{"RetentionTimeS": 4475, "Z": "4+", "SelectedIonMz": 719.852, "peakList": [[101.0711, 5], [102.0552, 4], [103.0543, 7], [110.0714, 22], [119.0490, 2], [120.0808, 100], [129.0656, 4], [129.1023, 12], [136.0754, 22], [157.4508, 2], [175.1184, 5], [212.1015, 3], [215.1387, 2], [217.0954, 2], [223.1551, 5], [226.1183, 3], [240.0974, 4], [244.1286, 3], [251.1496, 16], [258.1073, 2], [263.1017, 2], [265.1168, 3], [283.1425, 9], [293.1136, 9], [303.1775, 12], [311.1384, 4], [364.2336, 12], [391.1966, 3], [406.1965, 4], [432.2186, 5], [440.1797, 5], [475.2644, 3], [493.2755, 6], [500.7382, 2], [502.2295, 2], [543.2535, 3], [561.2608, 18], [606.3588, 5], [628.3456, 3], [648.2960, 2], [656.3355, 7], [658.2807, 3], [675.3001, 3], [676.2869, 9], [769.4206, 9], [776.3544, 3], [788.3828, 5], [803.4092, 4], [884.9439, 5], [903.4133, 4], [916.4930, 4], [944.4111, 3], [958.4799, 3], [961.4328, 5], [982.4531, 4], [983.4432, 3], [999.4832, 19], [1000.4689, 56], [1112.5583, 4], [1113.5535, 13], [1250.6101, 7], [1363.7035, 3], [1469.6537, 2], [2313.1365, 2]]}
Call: FN(+0.98)KEQQNAFYEILHLPN(+0.98)LNEEQR, fair, 75%; else FN(+0.98)KEQQNAFYEILHLPNLN(+0.98)EEQR, speculative, 20%
The fragments leave the site open.
Organism: Staphylococcus aureus; Neutral mass: 2875.379 Da
Ion assignments for the first candidate: y1 = 175.1184, y2 = 303.1775, y3 = 432.2186, y4 = 561.2608, y5 = 675.3001, y6 = 788.3828, y7 = 903.4133, y8 = 1000.4689, y8++ = 500.7382, y9 = 1113.5535, y10 = 1250.6101, y11 = 1363.7035, y13++ = 803.4092, y14++ = 884.9439, y15++ = 958.4799, b2 = 263.1017, b3 = 391.1966, b5 = 648.2960, b6 = 776.3544, b8 = 961.4328, y4-H2O = 543.2535, y5-NH3 = 658.2807, y8-H2O = 982.4531, y8-NH3 = 983.4432, b4-H2O = 502.2295, b8-NH3 = 944.4111, internal LH-CO = 223.1551, internal EQ-H2O = 240.0974, internal N(+0.98)K = 244.1286, internal LH = 251.1496, internal EQ = 258.1073, internal YE-CO = 265.1168, internal FY-CO = 283.1425, internal YE = 293.1136, internal FY = 311.1384, internal ILH = 364.2336, internal YEI = 406.1965, internal FYE = 440.1797, internal EILH = 493.2755, immonium Q = 101.0711, immonium E = 102.0552, immonium H = 110.0714, immonium F = 120.0808, immonium Y = 136.0754

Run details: Taxon: Mus musculus. Conditions of this sample: strain: Fh1fl/fl cell line; material: cells; genotype: wild type (Fh1 floxed); treatment: normal IgG pull-down; time: 48 hours culture; extract: RIME immunoprecipitation, on-bead tryptic digest. Cleavage enzyme: trypsin. Recorded with HCD fragmentation (instrument: Q Exactive HF).